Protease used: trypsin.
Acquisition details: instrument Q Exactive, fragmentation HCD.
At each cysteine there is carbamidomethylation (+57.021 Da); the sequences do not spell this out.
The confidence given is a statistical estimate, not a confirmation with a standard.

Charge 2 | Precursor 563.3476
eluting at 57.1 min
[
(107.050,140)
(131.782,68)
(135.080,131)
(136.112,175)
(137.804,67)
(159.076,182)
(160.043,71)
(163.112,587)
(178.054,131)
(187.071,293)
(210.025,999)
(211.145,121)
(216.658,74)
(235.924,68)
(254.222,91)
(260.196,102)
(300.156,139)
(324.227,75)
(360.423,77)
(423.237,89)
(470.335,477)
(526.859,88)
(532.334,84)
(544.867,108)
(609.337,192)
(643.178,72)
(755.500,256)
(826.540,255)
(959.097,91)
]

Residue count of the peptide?
A total of 11 residues.

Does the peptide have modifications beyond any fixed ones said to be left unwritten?
No reportable modification.

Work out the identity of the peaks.
y2 +LK (260.196) | y4 +PI (470.335) | y7 +TAL (755.500) | y8 +A (826.540) | b2 +DA (187.071) | b3 +L (300.156) | a2 (159.076) | LPI internal (324.227)

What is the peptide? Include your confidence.
DALATALPILK
Confidence in the match: 0.99
Competing matches: none

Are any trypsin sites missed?
None were missed.

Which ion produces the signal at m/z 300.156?
m/z 300.156 = b3; the first 3 residues (DAL), charge 1+.